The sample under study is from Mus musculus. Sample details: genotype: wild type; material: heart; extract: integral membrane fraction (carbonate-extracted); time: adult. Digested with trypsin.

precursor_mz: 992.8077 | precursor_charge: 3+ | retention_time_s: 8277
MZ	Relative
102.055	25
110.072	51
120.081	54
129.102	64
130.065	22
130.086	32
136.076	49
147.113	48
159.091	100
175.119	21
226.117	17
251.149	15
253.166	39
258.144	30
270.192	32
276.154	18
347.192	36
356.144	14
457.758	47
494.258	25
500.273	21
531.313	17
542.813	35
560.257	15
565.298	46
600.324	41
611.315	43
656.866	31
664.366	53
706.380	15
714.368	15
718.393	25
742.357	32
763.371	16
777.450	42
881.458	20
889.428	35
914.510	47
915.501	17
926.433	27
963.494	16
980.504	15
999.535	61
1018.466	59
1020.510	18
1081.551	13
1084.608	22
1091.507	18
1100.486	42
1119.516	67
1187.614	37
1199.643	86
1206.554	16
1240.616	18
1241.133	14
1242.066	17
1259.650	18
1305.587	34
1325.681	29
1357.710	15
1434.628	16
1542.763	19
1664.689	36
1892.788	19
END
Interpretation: LRPEDMFETWEDDLN[+0.9840]GIHIVAFAEK (confidence 99%)
Modified residues: deamidation on N15 | Calculated monoisotopic mass: 2975.4011 Da | Matched intensity: 74% | Bond coverage: 19 of 24 | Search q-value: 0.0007 | Taxon: Mus musculus | Observed mass: 2975.401 Da | Stretches of unproven order: L1-R2, P3-D5, G16-I17
Peak identities: E immonium at 102.055; H immonium at 110.072; F immonium at 120.081; y1-H2O at 129.102; y1-NH3 at 130.086; y1 at 147.113; W immonium at 159.091; b3-H2O++ at 175.119; IH internal at 251.149; b2-NH3 at 253.166; y2-H2O at 258.144; b2 at 270.192; y2 at 276.154; y3 at 347.192; y8++ at 457.758; y4 at 494.258; y10++ at 542.813; b9++ at 560.257; y5 at 565.298; y11++ at 600.324; b5 at 611.315; y12++ at 656.866; y6 at 664.366; b6 at 742.357; y14-NH3++ at 763.371; y7 at 777.450; b7 at 889.428; y8 at 914.510; b8 at 1018.466; y10 at 1084.608; b18++ at 1100.486; b9 at 1119.516; y11 at 1199.643; b20++ at 1206.554; b21++ at 1242.066; b10 at 1305.587; b11 at 1434.628; y14 at 1542.763; b13 at 1664.689; b15 at 1892.788